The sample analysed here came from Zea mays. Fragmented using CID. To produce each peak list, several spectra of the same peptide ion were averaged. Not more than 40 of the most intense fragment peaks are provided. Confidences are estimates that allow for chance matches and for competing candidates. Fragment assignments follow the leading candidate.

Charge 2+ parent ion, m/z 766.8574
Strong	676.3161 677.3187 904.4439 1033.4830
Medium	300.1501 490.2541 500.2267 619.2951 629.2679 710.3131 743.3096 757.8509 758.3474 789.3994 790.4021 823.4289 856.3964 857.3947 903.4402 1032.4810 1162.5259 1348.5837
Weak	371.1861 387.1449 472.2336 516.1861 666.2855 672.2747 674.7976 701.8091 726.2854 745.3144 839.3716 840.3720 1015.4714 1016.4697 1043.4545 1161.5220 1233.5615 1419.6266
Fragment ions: y4 490.2541; y5 +E 619.2951; y6 +G 676.3161; y7 +L 789.3994; y8 +N[Deamidated] 904.4439; y9 +E 1033.4830; y10 +E 1162.5259; y11 +A 1233.5615; y12 +D 1348.5837; y12++ 674.7976; y13 +A 1419.6266; y13++ 710.3131; b3 +IAD 300.1501; b4 +A 371.1861; b5 +E 500.2267; b6 +E 629.2679; b8 +N[Deamidated]L 857.3947; b10 +GE 1043.4545; y4-H2O 472.2336; y9-H2O 1015.4714; y9-NH3 1016.4697; y12-NH3++ 666.2855; y13-NH3++ 701.8091; b7-H2O 726.2854; b8-H2O 839.3716; b8-NH3 840.3720; p-H2O++ 757.8509; p-NH3++ 758.3474; internal-ADAE 387.1449
First choice: IADAEEN[Deamidated]LGESEVR
P(correct): 99%
Modifications: deamidation on N7 | Chemical formula: C62H101N17O28 | Share of listed intensity explained: 68%